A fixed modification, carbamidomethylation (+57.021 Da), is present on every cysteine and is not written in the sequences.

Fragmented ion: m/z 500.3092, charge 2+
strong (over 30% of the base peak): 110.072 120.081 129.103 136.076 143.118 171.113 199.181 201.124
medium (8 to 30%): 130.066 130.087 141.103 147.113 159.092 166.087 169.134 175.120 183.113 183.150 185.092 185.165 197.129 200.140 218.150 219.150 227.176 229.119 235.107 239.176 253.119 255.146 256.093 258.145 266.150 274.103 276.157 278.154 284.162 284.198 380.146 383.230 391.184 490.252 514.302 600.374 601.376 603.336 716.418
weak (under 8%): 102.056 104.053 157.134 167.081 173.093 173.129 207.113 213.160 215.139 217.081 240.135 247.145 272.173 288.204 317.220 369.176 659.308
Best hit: GILLIVDEK (confidence 0.99)
PTMs: none; Chemical formula: C46H82N10O14; Calculated mass: 998.6012 Da; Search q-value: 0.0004; From protein: FRQ-interacting RNA helicase (frh, Q1K502); Species: Neurospora crassa
Ion assignments: 102.056 = imm. E | 129.103 = y1-H2O+ | 130.087 = y1-NH3+ | 143.118 = a2+ | 147.113 = y1+ | 171.113 = b2+ | 258.145 = y2-H2O+ | 276.157 = y2+ | 284.198 = b3+ | 391.184 = y3+ | 490.252 = y4+ | 603.336 = y5+ | 716.418 = y6+

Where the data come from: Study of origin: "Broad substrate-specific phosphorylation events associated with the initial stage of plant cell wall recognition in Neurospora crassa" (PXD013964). Species: Neurospora crassa. Cleaved with trypsin. Instrument | Q Exactive.